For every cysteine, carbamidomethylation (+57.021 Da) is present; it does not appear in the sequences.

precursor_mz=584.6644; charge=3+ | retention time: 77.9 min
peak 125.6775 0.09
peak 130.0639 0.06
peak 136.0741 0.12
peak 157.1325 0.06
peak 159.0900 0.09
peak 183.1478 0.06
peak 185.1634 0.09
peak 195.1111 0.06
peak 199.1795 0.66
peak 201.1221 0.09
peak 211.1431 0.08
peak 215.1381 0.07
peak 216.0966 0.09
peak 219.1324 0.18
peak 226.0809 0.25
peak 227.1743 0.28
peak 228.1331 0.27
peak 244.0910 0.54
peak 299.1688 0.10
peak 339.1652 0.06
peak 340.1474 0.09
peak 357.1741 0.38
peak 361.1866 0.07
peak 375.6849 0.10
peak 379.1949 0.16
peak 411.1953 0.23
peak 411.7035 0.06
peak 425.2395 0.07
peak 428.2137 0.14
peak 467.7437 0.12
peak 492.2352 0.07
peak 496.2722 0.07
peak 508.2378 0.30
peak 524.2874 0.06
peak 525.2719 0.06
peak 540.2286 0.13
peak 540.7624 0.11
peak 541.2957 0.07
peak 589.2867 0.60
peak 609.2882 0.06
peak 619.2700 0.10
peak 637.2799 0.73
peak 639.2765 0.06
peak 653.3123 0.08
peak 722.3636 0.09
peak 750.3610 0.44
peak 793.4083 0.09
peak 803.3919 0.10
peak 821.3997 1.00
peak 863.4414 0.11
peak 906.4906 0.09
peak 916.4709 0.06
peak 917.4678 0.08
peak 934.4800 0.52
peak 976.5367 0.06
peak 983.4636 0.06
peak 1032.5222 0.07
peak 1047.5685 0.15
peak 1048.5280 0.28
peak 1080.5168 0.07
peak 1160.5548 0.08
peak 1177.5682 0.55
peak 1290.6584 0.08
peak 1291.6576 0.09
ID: unknown
Neutral mass: 1750.971 Da

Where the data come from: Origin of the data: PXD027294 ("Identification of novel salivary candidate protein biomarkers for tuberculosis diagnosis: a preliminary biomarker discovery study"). Biological source: Homo sapiens. Recorded for this sample: material: saliva. Cleavage enzyme: trypsin. Mass spectrometer Q Exactive, fragmentation HCD.